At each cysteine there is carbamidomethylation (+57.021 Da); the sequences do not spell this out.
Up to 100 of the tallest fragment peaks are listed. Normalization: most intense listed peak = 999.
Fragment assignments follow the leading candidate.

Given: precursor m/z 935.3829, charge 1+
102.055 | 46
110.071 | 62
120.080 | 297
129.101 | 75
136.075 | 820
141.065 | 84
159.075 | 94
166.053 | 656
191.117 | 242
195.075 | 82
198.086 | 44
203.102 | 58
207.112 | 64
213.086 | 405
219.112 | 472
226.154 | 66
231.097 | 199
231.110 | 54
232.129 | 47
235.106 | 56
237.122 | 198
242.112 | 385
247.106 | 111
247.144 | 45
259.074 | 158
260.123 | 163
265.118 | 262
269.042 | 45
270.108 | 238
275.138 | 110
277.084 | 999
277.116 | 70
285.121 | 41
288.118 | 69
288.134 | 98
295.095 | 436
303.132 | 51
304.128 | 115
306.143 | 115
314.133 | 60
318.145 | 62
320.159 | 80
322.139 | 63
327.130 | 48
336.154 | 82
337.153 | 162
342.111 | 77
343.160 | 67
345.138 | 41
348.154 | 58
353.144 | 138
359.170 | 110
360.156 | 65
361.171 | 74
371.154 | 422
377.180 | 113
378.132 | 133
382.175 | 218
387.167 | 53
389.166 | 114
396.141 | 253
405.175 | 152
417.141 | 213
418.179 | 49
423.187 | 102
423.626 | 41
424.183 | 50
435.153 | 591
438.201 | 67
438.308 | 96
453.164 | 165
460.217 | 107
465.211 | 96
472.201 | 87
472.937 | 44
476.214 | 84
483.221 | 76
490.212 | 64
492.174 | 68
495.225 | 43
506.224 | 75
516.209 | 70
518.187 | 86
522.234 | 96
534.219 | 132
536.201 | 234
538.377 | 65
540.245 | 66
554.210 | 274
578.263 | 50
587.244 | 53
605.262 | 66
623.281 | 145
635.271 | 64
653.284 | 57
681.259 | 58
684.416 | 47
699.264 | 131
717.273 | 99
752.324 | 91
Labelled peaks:
166.053 y1
295.095 y2
396.141 y3
453.164 y4
554.210 y5
717.273 y6
219.112 b2
382.175 b3
483.221 b4
540.245 b5
231.097 y2-CH4SO
277.084 y2-H2O
378.132 y3-H2O
389.166 y4-CH4SO
435.153 y4-H2O
490.212 y5-CH4SO
536.201 y5-H2O
699.264 y6-H2O
465.211 b4-H2O
522.234 b5-H2O
623.281 b6-H2O
752.324 b7-H2O
191.117 a2
242.112 int(TGT-H2O)
260.123 int(TGT)
270.108 int(GTE-H2O)
288.118 int(GTE)
304.128 int(YTG-H2O)
318.145 int(AYT-H2O)
322.139 int(YTG)
336.154 int(AYT)
423.187 int(YTGT)
102.055 Imm-E
120.080 Imm-F
136.075 Imm-Y
Rank 1: FAYTGTEM[Oxidation] (confidence 0.99)
Modifications: oxidation on M8; Molecular formula: C41H58N8O15S; Precursor error: +1.5 ppm; Matched intensity: 58%; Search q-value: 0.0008; Measured neutral mass: 934.376 Da

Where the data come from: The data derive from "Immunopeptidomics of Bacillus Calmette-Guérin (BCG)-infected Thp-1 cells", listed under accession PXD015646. The study looks for mycobacterial peptides presented by HLA molecules on THP-1 macrophages infected with BCG, to find new tuberculosis vaccine antigens. HLA class I (W6/32) peptides were eluted from infected cells under several conditions (live or heat-killed BCG, with or without IFN-gamma plus anti-IL10, harvested at 1 or 7 days). Each sample was split into two HPLC fraction pools. Conditions of this sample: organism: Homo sapiens infected with Mycobacterium bovis BCG; strain: THP-1; material: macrophage-like cells (PMA-differentiated); treatment: infection with BCG-GFP; extract: HLA class I-bound peptides (W6/32 immunoprecipitation); fraction: pooled odd HPLC fractions. The peptides were measured without protease digestion. MS instrument: Orbitrap Fusion Lumos.